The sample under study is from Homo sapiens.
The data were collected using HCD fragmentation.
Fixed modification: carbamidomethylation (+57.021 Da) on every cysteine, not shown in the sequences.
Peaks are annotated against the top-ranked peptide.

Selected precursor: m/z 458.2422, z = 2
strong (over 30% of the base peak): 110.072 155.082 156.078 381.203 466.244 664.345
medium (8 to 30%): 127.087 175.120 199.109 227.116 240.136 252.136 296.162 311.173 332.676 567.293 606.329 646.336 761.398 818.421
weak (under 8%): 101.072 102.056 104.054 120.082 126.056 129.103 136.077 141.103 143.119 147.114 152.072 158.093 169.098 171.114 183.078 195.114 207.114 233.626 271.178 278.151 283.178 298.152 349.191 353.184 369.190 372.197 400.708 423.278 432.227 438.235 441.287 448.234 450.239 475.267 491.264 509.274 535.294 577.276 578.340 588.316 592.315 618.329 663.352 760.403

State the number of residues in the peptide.
Its length is 10 residues.

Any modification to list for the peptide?
No modifications to list.

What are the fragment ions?
y(8)²⁺ at 381.203, y(1) at 156.078, b(2) at 155.082, y(7) at 664.345, y(5) at 466.244, immonium H at 110.072, a(2) at 127.087, y(9) at 818.421, y(7)²⁺ at 332.676, y(2) at 227.116, y(8) at 761.398, PAAA internal at 311.173, y(6) at 567.293, b(3) at 252.136, y(7)-H2O at 646.336, PPT internal at 296.162, PT internal at 199.109, PAA internal at 240.136, y(8)-H2O²⁺ at 372.197, PT-CO internal at 171.114, PTPAAA internal at 509.274, PPT-H2O internal at 278.151, y(3) at 298.152, b(5)-H2O at 432.227, y(5)²⁺ at 233.626, PTPAA internal at 438.235, PA internal at 169.098, PP internal at 195.114, b(9) at 760.403, b(7) at 618.329, PPTPAA internal at 535.294, y(9)-H2O²⁺ at 400.708, y(4) at 369.190, GPPT internal at 353.184, b(5) at 450.239, b(4) at 349.191, PA-CO internal at 141.103

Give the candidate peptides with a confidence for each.
PGPPTPAAAH (99%)

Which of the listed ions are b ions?
b2, b3, b4, b5, b7 and b9.

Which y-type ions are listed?
y1, y2, y3, y4, y5, y6, y7, y8 and y9.

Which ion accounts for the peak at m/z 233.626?
Peak m/z 233.626 -> y(5)²⁺: the last 5 residues (PAAAH), charge 2+.